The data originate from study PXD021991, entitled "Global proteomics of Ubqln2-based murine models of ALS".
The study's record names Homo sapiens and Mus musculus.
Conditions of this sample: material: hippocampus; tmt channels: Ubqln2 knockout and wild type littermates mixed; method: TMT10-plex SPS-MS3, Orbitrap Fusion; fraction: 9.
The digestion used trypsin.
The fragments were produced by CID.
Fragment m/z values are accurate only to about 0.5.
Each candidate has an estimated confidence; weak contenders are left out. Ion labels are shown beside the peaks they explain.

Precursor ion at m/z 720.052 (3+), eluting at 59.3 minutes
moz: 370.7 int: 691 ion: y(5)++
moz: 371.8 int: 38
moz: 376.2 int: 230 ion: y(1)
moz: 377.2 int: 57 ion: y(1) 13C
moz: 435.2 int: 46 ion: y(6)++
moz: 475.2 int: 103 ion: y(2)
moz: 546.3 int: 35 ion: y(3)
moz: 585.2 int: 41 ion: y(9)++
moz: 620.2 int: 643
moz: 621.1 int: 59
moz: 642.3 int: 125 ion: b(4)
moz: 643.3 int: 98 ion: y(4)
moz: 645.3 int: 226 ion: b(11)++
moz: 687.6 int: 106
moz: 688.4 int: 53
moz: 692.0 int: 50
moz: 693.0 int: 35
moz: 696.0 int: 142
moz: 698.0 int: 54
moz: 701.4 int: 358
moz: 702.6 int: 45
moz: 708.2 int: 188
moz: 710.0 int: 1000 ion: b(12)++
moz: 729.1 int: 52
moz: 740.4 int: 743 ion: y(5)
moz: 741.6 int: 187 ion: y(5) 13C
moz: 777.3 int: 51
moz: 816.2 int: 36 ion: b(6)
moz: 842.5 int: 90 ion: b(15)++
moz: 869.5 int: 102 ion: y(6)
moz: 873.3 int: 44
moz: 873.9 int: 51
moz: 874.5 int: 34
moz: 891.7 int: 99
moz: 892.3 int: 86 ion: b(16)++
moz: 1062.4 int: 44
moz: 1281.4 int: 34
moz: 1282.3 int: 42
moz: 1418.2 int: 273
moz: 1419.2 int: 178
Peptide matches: {"[TMT6plex]-ESPVSSSSGNQEPPAVK[TMT6plex]": "99%"}
Calculated monoisotopic mass: 2157.1319 Da | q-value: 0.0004